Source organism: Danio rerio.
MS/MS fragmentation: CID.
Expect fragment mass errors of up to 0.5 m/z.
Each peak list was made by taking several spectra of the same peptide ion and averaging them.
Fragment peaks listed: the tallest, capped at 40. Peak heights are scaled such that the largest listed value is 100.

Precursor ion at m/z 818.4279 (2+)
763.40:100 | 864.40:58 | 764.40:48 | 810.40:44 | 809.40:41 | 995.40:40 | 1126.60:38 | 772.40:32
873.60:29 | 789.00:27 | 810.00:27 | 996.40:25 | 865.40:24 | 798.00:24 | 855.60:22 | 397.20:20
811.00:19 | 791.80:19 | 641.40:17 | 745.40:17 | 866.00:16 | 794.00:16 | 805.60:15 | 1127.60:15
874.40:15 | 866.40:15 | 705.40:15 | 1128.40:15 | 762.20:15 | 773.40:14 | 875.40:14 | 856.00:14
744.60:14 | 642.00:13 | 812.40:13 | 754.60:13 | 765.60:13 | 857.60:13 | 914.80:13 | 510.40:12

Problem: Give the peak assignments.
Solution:
763.40 y7
864.40 y8
995.40 y9
1126.60 y10
705.40 y13^2
397.20 b4
510.40 b5
641.40 b6
772.40 b7
873.60 b8
809.40 precursor-H2O^2
810.40 precursor-NH3^2
764.40 y7 iso1
773.40 b7 iso1
865.40 y8 iso1
874.40 b8 iso1
996.40 y9 iso1
1127.60 y10 iso1

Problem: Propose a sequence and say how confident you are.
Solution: LILGLMMTPADFDAK, probability 99%

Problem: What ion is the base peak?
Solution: The peak at m/z 763.40 is the ion y7, which here means the last 7 residues (PADFDAK), charge 1+.

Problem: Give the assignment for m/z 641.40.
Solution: You are looking at b6 at m/z 641.40, which corresponds to the first 6 residues (LILGLM), charge 1+.

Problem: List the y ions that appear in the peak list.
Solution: y7, y8, y9, y10 and y13.

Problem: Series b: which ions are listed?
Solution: b4, b5, b6, b7 and b8.